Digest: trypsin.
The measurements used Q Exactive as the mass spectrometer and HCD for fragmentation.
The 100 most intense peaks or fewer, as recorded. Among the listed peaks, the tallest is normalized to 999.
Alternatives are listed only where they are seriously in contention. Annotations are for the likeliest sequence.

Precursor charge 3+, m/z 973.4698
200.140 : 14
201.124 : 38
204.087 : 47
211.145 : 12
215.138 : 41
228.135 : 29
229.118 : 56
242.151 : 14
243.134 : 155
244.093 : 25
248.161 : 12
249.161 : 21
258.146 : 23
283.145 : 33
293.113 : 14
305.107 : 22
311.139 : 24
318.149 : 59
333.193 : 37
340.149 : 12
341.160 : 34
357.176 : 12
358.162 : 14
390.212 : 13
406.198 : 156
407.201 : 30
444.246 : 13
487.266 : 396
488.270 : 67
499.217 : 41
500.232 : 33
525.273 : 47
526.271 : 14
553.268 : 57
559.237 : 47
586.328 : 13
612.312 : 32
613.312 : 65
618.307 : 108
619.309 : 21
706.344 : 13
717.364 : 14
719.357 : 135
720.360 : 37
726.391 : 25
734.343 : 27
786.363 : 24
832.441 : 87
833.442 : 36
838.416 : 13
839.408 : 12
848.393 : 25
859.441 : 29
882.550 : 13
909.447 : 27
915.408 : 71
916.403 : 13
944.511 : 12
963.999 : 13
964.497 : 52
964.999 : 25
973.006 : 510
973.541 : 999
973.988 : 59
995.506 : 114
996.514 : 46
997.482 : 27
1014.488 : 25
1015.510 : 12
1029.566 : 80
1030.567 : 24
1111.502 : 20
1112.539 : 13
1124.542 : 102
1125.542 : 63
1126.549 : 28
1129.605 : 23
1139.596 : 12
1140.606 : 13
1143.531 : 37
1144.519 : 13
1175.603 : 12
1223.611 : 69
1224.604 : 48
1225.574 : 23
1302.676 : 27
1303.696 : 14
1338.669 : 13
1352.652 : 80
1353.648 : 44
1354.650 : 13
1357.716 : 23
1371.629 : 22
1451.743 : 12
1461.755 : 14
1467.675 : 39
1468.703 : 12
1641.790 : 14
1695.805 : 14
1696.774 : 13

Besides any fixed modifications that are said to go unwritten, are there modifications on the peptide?
Nope.

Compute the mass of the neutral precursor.
Applying (m/z − 1.00728) × 3 yields 2917.388 Da.

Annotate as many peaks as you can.
333.193,y(2) +WK
390.212,y(3) +G
487.266,y(4) +P
618.307,y(5) +M
719.357,y(6) +T
832.441,y(7) +L
995.506,y(8) +Y
1124.542,y(9) +E
1223.611,y(10) +V
612.312,y(10)²⁺
1352.652,y(11) +E
1451.743,y(12) +V
243.134,b(2) +IE
406.198,b(3) +Y
553.268,b(4) +F
838.416,b(7) +PST
909.447,b(8) +A
1111.502,b(10) +SD
1467.675,b(13) +LNE
1695.805,b(15) +VE
717.364,y(12)-H2O²⁺
839.408,y(14)-NH3²⁺
215.138,a(2)
525.273,a(4)
200.140,int(LN-CO)
201.124,int(DL-CO)
228.135,int(LN)
229.118,int(DL)
244.093,int(NE)
283.145,int(YF-CO)
293.113,int(EY)
311.139,int(YF)
340.149,int(EVE-H2O)
341.160,int(PGW)
357.176,int(LNE)
358.162,int(EVE)
559.237,int(PSTASD)
407.201,b(3) iso1
488.270,y(4) iso1
526.271,a(4) iso1
619.309,y(5) iso1
720.360,y(6) iso1
833.442,y(7) iso1
996.514,y(8) iso1
1125.542,y(9) iso1
1126.549,y(9) iso2
1353.648,y(11) iso1
1354.650,y(11) iso2

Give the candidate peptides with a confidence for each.
IEYFPSTASDLNEVEVEYLTMPGWK - firm, 99%

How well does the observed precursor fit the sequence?
The mass error is +4.9 ppm, as the calculated m/z is 973.4650.

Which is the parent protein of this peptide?
Adenylosuccinate synthetase (PSYICH_LOCUS11060, A0A9P0CX26), residues 376 to 400.

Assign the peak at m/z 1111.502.
The signal at m/z 1111.502 corresponds to b(10), namely the first 10 residues (IEYFPSTASD), charge 1+.

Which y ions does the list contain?
y2, y3, y4, y5, y6, y7, y8, y9, y10, y11 and y12.